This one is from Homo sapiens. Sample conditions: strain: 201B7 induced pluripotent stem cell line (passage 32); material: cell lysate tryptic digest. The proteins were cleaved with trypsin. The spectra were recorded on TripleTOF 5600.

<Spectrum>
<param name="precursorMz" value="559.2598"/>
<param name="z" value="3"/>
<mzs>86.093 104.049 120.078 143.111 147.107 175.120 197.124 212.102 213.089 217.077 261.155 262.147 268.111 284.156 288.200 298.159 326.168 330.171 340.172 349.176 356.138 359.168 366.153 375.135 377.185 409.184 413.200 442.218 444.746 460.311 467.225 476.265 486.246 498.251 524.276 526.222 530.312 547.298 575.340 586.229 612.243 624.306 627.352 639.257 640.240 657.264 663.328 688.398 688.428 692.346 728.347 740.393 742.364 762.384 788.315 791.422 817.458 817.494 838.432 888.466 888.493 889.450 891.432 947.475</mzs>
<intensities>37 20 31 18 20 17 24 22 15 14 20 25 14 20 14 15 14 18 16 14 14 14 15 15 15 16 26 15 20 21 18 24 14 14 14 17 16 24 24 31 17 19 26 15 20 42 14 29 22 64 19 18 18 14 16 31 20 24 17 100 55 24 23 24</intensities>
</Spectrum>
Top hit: QDMPNAMPVSELTDK [very strong, 99%]
Modified residues: none; Molecular formula: C69H114N18O26S2; Calculated monoisotopic mass: 1674.7593 Da; Matched intensity: 27%; Bond coverage: 7 of 14; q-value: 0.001; Protein: ADP-ribosylation factor 5 (ARF5, P84085); Taxon: Homo sapiens; Observed mass: 1674.758 Da
Peak annotations:
y8 888.47
y6 692.35
b6 657.26
b5 586.23
y7 791.42
internal PVSE 413.20
y4 476.27
b6-NH3 640.24
b7 788.32
b6-H2O 639.26
b3 375.14